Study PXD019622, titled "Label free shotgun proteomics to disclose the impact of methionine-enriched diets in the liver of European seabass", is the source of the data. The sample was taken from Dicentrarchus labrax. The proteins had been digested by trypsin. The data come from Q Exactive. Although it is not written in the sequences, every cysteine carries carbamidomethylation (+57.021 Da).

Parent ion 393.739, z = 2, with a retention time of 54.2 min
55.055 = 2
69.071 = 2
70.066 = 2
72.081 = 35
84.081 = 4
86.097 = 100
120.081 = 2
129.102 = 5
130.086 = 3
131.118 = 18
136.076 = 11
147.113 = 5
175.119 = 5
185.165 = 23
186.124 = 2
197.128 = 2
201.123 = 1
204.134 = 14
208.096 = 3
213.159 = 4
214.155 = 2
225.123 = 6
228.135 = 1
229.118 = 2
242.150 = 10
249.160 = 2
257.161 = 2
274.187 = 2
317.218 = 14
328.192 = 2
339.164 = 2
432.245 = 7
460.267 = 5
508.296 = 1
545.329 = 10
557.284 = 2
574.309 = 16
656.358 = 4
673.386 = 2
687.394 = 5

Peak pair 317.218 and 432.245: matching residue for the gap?
A difference of 115.027 is observed; it matches aspartate (D), residue mass 115.027.

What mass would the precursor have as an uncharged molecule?
From (m/z − 1.00728) × 2 we get 785.463 Da.

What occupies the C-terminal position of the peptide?
That is lysine (K).

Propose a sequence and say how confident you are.
LQIDLGK 0.99

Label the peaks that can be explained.
- 147.113: y_1
- 204.134: y_2
- 317.218: y_3
- 432.245: y_4
- 545.329: y_5
- 673.386: y_6
- 242.150: b_2
- 129.102: y_1-18
- 130.086: y_1-17
- 186.124: y_2-18
- 656.358: y_6-17
- 328.192: y_6-18^2
- 225.123: b_2-17
- 214.155: a_2
- 201.123: int ID-28
- 229.118: int ID
- 84.081: imm K-17
- 86.097: imm L/I